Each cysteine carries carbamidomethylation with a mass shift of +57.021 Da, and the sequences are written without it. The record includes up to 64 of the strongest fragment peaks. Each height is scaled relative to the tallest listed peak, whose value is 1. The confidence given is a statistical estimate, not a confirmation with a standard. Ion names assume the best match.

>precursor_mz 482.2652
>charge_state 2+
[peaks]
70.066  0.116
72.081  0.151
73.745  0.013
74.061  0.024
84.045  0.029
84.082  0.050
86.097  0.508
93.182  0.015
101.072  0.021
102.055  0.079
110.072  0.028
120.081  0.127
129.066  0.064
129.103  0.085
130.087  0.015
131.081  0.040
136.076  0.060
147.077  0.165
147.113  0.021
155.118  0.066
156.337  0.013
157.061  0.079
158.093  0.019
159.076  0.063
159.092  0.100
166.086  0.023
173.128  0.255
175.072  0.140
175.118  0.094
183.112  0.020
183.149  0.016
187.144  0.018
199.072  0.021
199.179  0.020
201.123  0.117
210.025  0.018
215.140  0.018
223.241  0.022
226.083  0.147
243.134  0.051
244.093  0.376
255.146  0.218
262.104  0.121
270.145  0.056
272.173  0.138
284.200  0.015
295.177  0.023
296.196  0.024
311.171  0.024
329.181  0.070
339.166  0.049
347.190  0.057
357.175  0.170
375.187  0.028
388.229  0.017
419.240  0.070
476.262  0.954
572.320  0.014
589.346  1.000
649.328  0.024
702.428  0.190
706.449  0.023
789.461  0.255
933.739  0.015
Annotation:
70.066	Imm-P
86.097	Imm-L/I
120.081	Imm-F
147.077	a2
157.061	b2-H2O
158.093	y1-NH3
173.128	int. SI-CO
175.072	b2
175.118	y1
183.112	int. SI-H2O
201.123	int. SI
244.093	b3-H2O
255.146	y2-NH3
262.104	b3
272.173	y2
295.177	y5²⁺
347.190	a4
357.175	b4-H2O
375.187	b4
419.240	y3
476.262	y4
572.320	y5-NH3
589.346	y5
702.428	y6
789.461	y7
Best match: SSSILGFPR
Match probability: 99%
Error: -2.8 ppm
Bonds covered: 7 of 8
Protein match: 5-methyltetrahydropteroyltriglutamate--homocysteine S-methyltransferase (BJF96_g7492, A0A2J8FR33)
Organism: Verticillium dahliae

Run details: Sampled organism(s): Verticillium dahliae JR2. Proteolysis: trypsin. MS used: Q Exactive HF. Where isotope peaks gave a fragment's charge, it was converted to its singly charged m/z.